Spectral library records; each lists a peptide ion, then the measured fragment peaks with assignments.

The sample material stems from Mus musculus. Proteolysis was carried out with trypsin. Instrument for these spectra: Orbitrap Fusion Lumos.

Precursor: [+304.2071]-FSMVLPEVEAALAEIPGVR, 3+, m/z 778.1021
m_z:136.075; RelativeIntensity:826 / m_z:175.119; RelativeIntensity:775; assignment:y1
m_z:185.128; RelativeIntensity:440; assignment:int. AL / m_z:199.107; RelativeIntensity:854; assignment:int. PE-CO
m_z:227.102; RelativeIntensity:2642; assignment:int. PE / m_z:229.118; RelativeIntensity:363; assignment:int. EV
m_z:230.170; RelativeIntensity:523 / m_z:242.150; RelativeIntensity:359
m_z:254.148; RelativeIntensity:333; assignment:int. PGV / m_z:298.176; RelativeIntensity:429
m_z:300.155; RelativeIntensity:320; assignment:int. VEA / m_z:305.214; RelativeIntensity:706; assignment:whole tag
m_z:326.171; RelativeIntensity:1576; assignment:int. PEV / m_z:330.129; RelativeIntensity:396
m_z:388.288; RelativeIntensity:420 / m_z:404.283; RelativeIntensity:2649
m_z:411.235; RelativeIntensity:1680; assignment:y4-NH3 / m_z:428.261; RelativeIntensity:2520; assignment:y4
m_z:447.325; RelativeIntensity:1898 / m_z:451.320; RelativeIntensity:1786
m_z:452.283; RelativeIntensity:730; assignment:b1 / m_z:455.214; RelativeIntensity:2025; assignment:int. PEVE
m_z:473.305; RelativeIntensity:374 / m_z:508.276; RelativeIntensity:395
m_z:526.251; RelativeIntensity:598; assignment:int. PEVEA / m_z:539.315; RelativeIntensity:961; assignment:b2
m_z:541.345; RelativeIntensity:2065; assignment:y5 / m_z:544.341; RelativeIntensity:3159
m_z:548.373; RelativeIntensity:8687 / m_z:555.276; RelativeIntensity:1838
m_z:564.404; RelativeIntensity:323 / m_z:575.347; RelativeIntensity:353
m_z:598.319; RelativeIntensity:369 / m_z:626.313; RelativeIntensity:5811
m_z:642.360; RelativeIntensity:511; assignment:a3 / m_z:646.384; RelativeIntensity:1549
m_z:647.441; RelativeIntensity:486 / m_z:652.344; RelativeIntensity:348; assignment:b3-H2O
m_z:670.354; RelativeIntensity:3071; assignment:b3 / m_z:670.389; RelativeIntensity:1451; assignment:y6
m_z:721.401; RelativeIntensity:347 / m_z:739.398; RelativeIntensity:3530
m_z:741.425; RelativeIntensity:3997; assignment:y7 / m_z:759.468; RelativeIntensity:1190
m_z:769.423; RelativeIntensity:6616; assignment:b4 / m_z:822.446; RelativeIntensity:535
m_z:854.509; RelativeIntensity:2754; assignment:y8 / m_z:877.494; RelativeIntensity:667
m_z:882.507; RelativeIntensity:10000; assignment:b5 / m_z:887.526; RelativeIntensity:418
m_z:893.483; RelativeIntensity:776 / m_z:902.460; RelativeIntensity:2683
m_z:925.546; RelativeIntensity:2010; assignment:y9 / m_z:996.583; RelativeIntensity:1686; assignment:y10
m_z:1006.567; RelativeIntensity:461 / m_z:1016.564; RelativeIntensity:880
m_z:1087.606; RelativeIntensity:472 / m_z:1108.602; RelativeIntensity:1663; assignment:b7
m_z:1125.624; RelativeIntensity:1410; assignment:y11 / m_z:1128.629; RelativeIntensity:382
m_z:1134.626; RelativeIntensity:457 / m_z:1207.671; RelativeIntensity:711; assignment:b8
m_z:1224.693; RelativeIntensity:625; assignment:y12 / m_z:1450.787; RelativeIntensity:1042; assignment:y14
Estimated confidence: secure, 99%